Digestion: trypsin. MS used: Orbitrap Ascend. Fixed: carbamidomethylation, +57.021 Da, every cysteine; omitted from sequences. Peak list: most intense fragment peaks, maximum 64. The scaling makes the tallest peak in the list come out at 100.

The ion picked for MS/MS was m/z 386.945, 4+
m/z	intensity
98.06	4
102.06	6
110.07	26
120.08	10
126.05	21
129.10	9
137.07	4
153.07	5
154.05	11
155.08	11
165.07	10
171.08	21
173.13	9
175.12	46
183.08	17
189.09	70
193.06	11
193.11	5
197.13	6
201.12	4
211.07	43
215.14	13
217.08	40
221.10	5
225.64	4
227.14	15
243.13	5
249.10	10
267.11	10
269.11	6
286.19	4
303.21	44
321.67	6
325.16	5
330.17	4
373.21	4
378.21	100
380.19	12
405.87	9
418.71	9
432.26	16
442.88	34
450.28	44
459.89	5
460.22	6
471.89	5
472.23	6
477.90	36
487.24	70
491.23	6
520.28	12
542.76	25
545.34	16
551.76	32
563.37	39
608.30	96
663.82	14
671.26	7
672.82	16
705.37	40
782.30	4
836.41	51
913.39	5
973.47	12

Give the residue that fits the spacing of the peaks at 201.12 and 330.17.
The residue mass of glutamate (E) is 129.04, which matches the gap of 129.05.

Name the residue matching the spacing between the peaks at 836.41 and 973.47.
The gap comes to 137.06. The residue that fits is histidine (H), residue mass 137.06.

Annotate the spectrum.
175.12 is y1+ +R, 303.21 is y2+ +K, 432.26 is y3+ +E, 545.34 is y4+ +L, 705.37 is y5+ +C, 836.41 is y6+ +M, 418.71 is y6++, 973.47 is y7+ +H, 487.24 is y7++, 325.16 is y7+++, 551.76 is y8++ +E, 608.30 is y9++ +L, 405.87 is y9+++, 672.82 is y10++ +E, 477.90 is y11+++ +S, 201.12 is b2+ +LS, 330.17 is b3+ +E, 286.19 is y2-NH3+, 542.76 is y8-H2O++, 663.82 is y10-H2O++, 173.13 is a2+, 189.09 is SE-CO internal, 215.14 is EL-CO internal, 217.08 is SE internal, 243.13 is EL internal, 249.10 is EH-H2O internal, 267.11 is EH internal, 269.11 is HM internal, 380.19 is LEH internal, 102.06 is imm. E, 110.07 is imm. H

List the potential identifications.
1. LSELEHMCLEKR (prob. 99%)

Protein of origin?
Chromosome condensation protein dpy-27 (dpy-27, P48996), residues 953 to 964.

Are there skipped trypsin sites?
Missed after K11; count 1.

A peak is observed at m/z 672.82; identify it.
The annotation at m/z 672.82 is y10++, which stands for the last 10 residues (ELEHMCLEKR), charge 2+.

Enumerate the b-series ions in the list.
b2 and b3.